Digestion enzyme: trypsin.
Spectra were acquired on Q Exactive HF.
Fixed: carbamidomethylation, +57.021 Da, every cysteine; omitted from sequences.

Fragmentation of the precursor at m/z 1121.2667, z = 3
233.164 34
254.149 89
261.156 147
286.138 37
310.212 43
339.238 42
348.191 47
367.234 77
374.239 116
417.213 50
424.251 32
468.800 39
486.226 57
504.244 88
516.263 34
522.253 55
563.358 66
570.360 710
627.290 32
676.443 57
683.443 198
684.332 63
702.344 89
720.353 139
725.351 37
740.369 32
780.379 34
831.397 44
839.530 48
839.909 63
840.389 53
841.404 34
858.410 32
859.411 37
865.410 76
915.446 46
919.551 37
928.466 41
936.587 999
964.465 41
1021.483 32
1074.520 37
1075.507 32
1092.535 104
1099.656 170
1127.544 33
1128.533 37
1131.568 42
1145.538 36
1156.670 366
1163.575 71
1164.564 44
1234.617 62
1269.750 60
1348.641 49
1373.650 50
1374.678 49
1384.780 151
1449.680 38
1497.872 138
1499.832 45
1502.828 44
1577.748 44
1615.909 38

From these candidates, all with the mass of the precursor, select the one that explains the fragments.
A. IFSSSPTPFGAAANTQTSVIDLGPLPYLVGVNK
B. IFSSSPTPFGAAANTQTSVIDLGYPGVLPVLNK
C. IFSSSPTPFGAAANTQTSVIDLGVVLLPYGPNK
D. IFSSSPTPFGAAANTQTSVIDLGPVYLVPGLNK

The answer is B. Matched ions (b and y): 17 for A, 23 for B, 17 for C and 18 for D.

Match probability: 99%
Peak identities:
  936.587 y9
  570.360 y5
  1156.670 y11
  683.443 y6
  1099.656 y10
  1384.780 y13
  261.156 b2
  720.353 b7
  1497.872 y14
  374.239 y3
  1092.535 b11
  254.149 internal PGV
  702.344 b7-18
  504.244 b5-18
  367.234 internal PGVL
  1163.575 b12
  563.358 internal PGVLPV
  1234.617 b13
  1269.750 y12
  522.253 b5
  417.213 b4-18
  1348.641 b14
  839.530 y8
  348.191 b3
  1577.748 b16
  310.212 internal VLP
  964.465 b9
  468.800 y9^2+
  1449.680 b15
  1074.520 b11-18
  286.138 internal SPT
  919.551 y9-17
  233.164 a2
  1021.483 b10
  424.251 internal PVLN